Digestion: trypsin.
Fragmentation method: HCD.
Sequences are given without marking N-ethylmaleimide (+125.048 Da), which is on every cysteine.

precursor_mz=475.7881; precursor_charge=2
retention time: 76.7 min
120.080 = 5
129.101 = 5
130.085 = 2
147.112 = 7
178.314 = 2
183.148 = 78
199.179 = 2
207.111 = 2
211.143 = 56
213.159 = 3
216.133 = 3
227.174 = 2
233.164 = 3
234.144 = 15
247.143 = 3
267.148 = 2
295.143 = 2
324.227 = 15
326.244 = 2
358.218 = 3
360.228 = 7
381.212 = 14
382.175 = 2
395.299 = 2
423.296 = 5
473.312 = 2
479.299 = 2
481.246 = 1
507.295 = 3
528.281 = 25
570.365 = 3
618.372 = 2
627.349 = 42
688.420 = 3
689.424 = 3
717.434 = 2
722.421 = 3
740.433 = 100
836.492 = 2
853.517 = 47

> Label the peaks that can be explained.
{"147.11": "y1", "234.14": "y2", "381.21": "y3", "528.28": "y4", "627.35": "y5", "740.43": "y6", "853.52": "y7", "211.14": "b2", "324.23": "b3", "423.30": "b4", "570.37": "b5", "717.43": "b6", "129.10": "y1-18", "130.09": "y1-17", "216.13": "y2-18", "722.42": "y6-18", "836.49": "y7-17", "183.15": "a2", "395.30": "a4", "199.18": "internal LI-28", "213.16": "internal IV", "227.17": "internal LI", "247.14": "internal VF", "267.15": "internal FF-28", "295.14": "internal FF", "326.24": "internal LIV", "360.23": "internal IVF", "382.18": "internal FFS", "473.31": "internal LIVF", "481.25": "internal VFFS", "507.30": "internal IVFF", "120.08": "immonium F"}

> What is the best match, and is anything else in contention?
PLIVFFSK
Confidence: 99%
Other contenders: n/a

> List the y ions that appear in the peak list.
y1, y2, y3, y4, y5, y6 and y7.

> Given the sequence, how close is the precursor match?
Theoretical m/z = 475.7891, thus error = -2.1 ppm.

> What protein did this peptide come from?
2-oxoglutarate dehydrogenase, mitochondrial (Rt10032_c10g4322, A0A511KK61, Rhodotorula toruloides), residues 1089 to 1096; it is shared, with other genes numbering 3.

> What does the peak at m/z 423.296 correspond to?
m/z 423.296, ion b4, the first 4 residues (PLIV), charge 1+.